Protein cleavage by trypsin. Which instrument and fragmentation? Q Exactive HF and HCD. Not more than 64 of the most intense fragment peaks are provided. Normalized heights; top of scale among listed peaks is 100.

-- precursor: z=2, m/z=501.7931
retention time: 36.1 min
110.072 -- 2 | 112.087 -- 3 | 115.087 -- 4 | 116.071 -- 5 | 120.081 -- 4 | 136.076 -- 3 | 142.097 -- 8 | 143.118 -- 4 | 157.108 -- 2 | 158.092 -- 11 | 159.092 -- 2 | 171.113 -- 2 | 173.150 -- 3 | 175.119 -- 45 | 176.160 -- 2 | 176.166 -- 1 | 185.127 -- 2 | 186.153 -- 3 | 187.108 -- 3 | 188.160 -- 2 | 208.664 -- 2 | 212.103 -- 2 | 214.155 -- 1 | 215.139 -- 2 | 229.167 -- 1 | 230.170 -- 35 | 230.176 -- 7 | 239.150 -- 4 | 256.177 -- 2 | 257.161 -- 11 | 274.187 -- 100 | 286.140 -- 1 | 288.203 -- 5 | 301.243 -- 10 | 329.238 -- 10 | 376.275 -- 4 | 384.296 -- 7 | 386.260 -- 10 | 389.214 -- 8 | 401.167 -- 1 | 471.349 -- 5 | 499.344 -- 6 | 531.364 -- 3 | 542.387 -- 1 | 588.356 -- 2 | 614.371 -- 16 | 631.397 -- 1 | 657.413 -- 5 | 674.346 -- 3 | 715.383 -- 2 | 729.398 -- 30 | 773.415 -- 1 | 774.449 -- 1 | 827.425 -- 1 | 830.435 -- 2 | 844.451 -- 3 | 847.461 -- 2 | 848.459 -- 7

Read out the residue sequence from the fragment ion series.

Precursor: m/z 501.7931; charge: 2+; neutral mass: 1001.572 Da.

y-ion ladder, read starting at the C-terminus, from H2O plus a proton (19.018):
y1 175.119: +156.101 = R
y2 274.187: +99.068 = V
y3 389.214: +115.027 = D
y ion 674.346: +285.132 = a mass that would fit E + R, or V + W
Difference between MH+ and the last y ion: 328.23 = V with the terminal +229.16

b series, N-terminal residue first, counted from a proton (1.007):
b1 329.238: +328.231 = V with the terminal +229.16
b2 386.260: +57.022 = G
b3 499.344: +113.084 = L/I
b4 614.371: +115.027 = D
b5 729.398: +115.027 = D
Step from the last b ion to MH+ less water: 255.17 = a mass that would fit R + V

(tmt)-VGIDDVR, calculated mass 1001.571 Da, is the peptide that was matched. Caveat: nothing in these steps tells L from I.

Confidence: very high, 99%
Ions assigned:
175.119: y1 +R
274.187: y2 +V
389.214: y3 +D
674.346: y6 +GID
329.238: b1 +(tmt)-V
386.260: b2 +G
499.344: b3 +I
614.371: b4 +D
729.398: b5 +D
157.108: y1-H2O
158.092: y1-NH3
256.177: y2-H2O
257.161: y2-NH3
301.243: a1
471.349: a3
143.118: GI-CO internal
171.113: GI internal
286.140: GID internal
401.167: GIDD internal
112.087: immonium R-NH3
230.170: whole tag